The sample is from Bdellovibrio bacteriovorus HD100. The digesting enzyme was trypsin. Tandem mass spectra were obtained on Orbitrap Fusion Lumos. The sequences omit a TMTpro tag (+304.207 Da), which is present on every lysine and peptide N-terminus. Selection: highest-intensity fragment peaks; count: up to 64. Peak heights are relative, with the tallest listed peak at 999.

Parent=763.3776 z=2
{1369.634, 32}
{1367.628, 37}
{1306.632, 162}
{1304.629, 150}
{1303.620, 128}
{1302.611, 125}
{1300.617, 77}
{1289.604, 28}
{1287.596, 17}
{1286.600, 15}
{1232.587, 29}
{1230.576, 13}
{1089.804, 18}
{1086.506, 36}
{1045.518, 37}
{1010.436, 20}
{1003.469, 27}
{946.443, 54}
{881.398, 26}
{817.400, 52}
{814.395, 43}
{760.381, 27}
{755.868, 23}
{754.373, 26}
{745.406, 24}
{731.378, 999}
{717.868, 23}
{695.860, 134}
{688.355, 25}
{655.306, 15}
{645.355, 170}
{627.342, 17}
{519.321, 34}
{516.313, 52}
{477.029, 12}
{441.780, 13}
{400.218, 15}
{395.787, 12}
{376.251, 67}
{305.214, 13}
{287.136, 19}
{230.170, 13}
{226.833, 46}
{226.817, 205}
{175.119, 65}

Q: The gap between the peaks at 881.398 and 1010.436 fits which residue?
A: Measured gap 129.038 versus residue mass 129.043: a match to glutamate (E).

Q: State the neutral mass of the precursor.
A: Neutral mass = 2 × (m/z − 1.00728) = 1524.741 Da.

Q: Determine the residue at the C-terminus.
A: Arginine, written R.

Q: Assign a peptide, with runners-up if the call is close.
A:
1) AM(+15.99)NEDEVIER	very high

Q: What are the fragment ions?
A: {"y(1)": 175.119, "y(2)-NH3": 287.136, "tag ion": 305.214, "b(1)": 376.251, "y(3)-NH3": 400.218, "y(4)": 516.313, "y(5)-H2O": 627.342, "y(5)": 645.355, "precursor-CH4SO^2": 731.378, "precursor-H2O^2": 754.373, "y(6)": 760.381, "b(5)-CH4SO": 817.400, "b(5)": 881.398, "b(6)-CH4SO": 946.443, "y(8)": 1003.469, "b(6)": 1010.436, "y(9)-CH4SO": 1086.506}

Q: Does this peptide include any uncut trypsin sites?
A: Missed cleavages: none.

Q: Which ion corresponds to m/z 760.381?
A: m/z 760.381 = y(6); the last 6 residues (DEVIER), charge 1+.

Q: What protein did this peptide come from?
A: DUF4375 domain-containing protein (Bd1651, Q6MMH9), residues 78 to 87.